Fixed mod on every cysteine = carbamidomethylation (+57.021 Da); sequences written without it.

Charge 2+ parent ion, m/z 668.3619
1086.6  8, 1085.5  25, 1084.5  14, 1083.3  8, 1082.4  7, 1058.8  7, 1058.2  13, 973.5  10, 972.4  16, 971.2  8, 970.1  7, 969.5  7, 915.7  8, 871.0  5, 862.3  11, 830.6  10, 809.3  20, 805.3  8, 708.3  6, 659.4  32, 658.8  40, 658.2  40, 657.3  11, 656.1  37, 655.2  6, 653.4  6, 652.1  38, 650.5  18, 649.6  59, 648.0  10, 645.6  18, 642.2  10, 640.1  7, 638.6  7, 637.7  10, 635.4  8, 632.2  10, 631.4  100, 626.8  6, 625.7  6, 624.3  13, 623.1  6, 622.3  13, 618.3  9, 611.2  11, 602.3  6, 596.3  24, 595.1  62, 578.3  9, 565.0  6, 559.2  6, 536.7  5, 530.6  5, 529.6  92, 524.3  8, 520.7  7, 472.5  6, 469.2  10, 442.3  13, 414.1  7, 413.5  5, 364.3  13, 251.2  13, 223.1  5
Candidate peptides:
#1 IHLYTLNDNAR(+6.02) (very high, 99%)
PTMs: a heavy SILAC label on R11 | Elemental formula: C52[13C]6H92N18O18 | Precursor mass error: +4.1 ppm | Taxon: Mus musculus
Interpreted peaks: 595.1 -> y5, 708.3 -> y6, 809.3 -> y7, 972.4 -> y8, 1085.5 -> y9, 251.2 -> b2, 364.3 -> b3, 1084.5 -> b9, 223.1 -> a2, 578.3 -> y5-17 or b10(2+), 596.3 -> y5 isotope, 973.5 -> y8 isotope, 1086.6 -> y9 isotope

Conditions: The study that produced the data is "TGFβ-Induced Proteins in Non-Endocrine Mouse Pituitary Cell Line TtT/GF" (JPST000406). The sample derives from Mus musculus. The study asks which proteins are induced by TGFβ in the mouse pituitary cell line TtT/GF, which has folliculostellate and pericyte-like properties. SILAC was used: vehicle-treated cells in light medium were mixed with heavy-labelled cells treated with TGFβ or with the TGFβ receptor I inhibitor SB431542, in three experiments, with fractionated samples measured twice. Conditions of this sample: strain: TtT/GF; material: cultured cells; silac mix: vehicle (light) and SB431542 TGFβ receptor I inhibitor (heavy); fraction: fraction 15. Digestion was done with trypsin. Instrument for these spectra: LTQ Orbitrap. Fragments were measured at unit resolution, so match them within 0.5 m/z.